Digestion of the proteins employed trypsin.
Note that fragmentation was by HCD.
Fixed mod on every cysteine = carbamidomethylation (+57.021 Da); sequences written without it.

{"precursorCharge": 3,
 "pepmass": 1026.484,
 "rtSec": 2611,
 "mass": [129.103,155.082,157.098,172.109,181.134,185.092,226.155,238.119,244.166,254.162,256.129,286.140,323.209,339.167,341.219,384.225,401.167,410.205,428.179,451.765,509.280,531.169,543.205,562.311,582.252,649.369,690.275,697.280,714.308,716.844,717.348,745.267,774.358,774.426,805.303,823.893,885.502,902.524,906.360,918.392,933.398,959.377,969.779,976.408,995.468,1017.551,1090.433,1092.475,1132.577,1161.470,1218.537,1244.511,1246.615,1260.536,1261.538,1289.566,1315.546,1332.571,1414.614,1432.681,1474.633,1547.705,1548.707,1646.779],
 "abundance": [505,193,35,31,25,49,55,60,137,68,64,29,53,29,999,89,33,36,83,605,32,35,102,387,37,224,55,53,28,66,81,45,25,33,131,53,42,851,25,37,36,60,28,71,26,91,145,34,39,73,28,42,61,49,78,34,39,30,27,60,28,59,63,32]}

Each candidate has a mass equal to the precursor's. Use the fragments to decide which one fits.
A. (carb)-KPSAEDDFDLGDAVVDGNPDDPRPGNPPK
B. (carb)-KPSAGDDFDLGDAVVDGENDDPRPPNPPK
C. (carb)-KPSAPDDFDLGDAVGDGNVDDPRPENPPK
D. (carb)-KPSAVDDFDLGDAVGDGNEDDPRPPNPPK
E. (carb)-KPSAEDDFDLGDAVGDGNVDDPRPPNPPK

Selected: B, (carb)-KPSAGDDFDLGDAVVDGENDDPRPPNPPK. The number of matched b and y ions is 5 for A, 20 for B, 3 for C, 13 for D and 11 for E.

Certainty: confident
What each peak is: 129.103 (y1-H2O) | 157.098 (internal PS-CO) | 172.109 (b1) | 185.092 (internal PS) | 226.155 (y2-H2O) | 238.119 (internal PSA-H2O) | 244.166 (y2) | 254.162 (internal PR) | 256.129 (internal PSA) | 286.140 (internal DLG) | 323.209 (y3-H2O) | 339.167 (b3-NH3) | 341.219 (y3) | 401.167 (internal DLGD) | 410.205 (b4-NH3) | 428.179 (internal PSAGD) | 451.765 (y8^2+) | 509.280 (y9^2+) | 543.205 (internal PSAGDD) | 562.311 (internal PRPPN) | 582.252 (b6-NH3) | 649.369 (y6) | 697.280 (b7-NH3) | 714.308 (b7) | 716.844 (y13^2+) | 717.348 (y13^2+ isotope) | 774.358 (y14^2+) | 823.893 (y15^2+) | 885.502 (y8-NH3) | 902.524 (y8) | 959.377 (b9-NH3) | 976.408 (b9) | 1017.551 (y9) | 1132.577 (y10) | 1244.511 (b12-NH3) | 1246.615 (y11) | 1261.538 (b12) | 1315.546 (b13-NH3) | 1332.571 (b13) | 1414.614 (b14-NH3) | 1432.681 (y13) | 1547.705 (y14) | 1548.707 (y14 isotope) | 1646.779 (y15)